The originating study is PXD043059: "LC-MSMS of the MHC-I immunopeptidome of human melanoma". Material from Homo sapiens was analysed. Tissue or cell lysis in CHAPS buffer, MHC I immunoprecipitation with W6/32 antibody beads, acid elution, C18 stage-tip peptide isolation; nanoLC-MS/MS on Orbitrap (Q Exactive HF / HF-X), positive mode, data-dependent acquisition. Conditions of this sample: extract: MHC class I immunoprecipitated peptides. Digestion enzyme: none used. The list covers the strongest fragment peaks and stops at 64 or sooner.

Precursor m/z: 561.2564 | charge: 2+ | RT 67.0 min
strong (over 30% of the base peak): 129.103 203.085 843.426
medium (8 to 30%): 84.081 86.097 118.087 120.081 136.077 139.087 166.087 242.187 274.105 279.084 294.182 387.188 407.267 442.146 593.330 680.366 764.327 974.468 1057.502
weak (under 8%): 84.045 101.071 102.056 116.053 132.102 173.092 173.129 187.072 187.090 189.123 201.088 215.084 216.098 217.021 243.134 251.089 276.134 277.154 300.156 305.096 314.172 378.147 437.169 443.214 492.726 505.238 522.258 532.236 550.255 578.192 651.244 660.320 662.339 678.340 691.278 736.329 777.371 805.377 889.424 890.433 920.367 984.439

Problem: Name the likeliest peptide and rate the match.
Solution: M(ox)MYSGELKF
Chance of being right: 0.95
Alternatives: MM(ox)YSGELKF - 0.05

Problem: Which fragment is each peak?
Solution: Imm-E-H2O = 84.05 | Imm-K-NH3 = 84.08 | Imm-L/I = 86.10 | Imm-E = 102.06 | Imm-F = 120.08 | Imm-Y = 136.08 | y1 = 166.09 | b2-CH4SO = 215.08 | a2 = 251.09 | int(SGE) = 274.11 | y2-NH3 = 277.15 | b2 = 279.08 | y2 = 294.18 | int(GEL) = 300.16 | b3-CH4SO = 378.15 | int(SGEL) = 387.19 | y3 = 407.27 | int(YSGE) = 437.17 | b3 = 442.15 | y5 = 593.33 | b6-CH4SO = 651.24 | y6 = 680.37 | b7-CH4SO = 764.33 | y7 = 843.43 | y8 = 974.47

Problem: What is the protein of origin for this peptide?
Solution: Inosine-5'-monophosphate dehydrogenase 1 (IMPDH1, P20839), residues 482 to 490; the same sequence is also encoded elsewhere (other genes: 1).